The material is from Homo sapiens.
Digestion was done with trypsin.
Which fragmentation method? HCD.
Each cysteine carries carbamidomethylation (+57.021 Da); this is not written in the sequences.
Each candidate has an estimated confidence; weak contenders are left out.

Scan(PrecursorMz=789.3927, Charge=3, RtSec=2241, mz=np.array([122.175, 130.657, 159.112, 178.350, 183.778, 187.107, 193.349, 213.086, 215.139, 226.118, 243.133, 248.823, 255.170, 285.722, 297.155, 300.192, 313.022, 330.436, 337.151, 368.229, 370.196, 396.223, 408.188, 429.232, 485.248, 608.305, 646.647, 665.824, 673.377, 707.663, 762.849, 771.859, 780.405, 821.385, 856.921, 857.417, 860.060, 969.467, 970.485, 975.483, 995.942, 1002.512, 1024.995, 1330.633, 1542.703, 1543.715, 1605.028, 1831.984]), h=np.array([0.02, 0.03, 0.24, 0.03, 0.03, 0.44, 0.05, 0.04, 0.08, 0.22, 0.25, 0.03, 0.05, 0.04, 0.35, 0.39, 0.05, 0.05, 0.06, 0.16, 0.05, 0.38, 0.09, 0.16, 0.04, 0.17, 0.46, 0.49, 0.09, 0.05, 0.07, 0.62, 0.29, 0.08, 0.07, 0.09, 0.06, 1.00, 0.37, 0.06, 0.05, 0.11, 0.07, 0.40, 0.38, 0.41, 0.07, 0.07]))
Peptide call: SVLEPQAVPDPEEGSSAPRSWK
Probability correct: 90%
Not ruled out: none found
PTMs: none
Calculated mass: 2365.1550 Da
Mass error: +0.5 ppm
Share of listed intensity explained: 74%
Bond coverage: 9 of 21
Organism: Homo sapiens
Peaks accounted for:
ion	m/z
y5+	673.377
y9+	975.483
y12+	1330.633
y12++	665.824
y14+	1542.703
y14++	771.859
y15++	821.385
y16++	856.921
y18++	969.467
b2+	187.107
b3+	300.192
b4+	429.232
y14-H2O++	762.849
y19-H2O++	1024.995
a2+	159.112
internal PD	213.086
internal LE-CO	215.139
internal PQ	226.118
internal LE	243.133
internal PQA	297.155
internal PQAV	396.223
internal PQAVPD	608.305
y16++ isotope	857.417
y14+ isotope	1543.715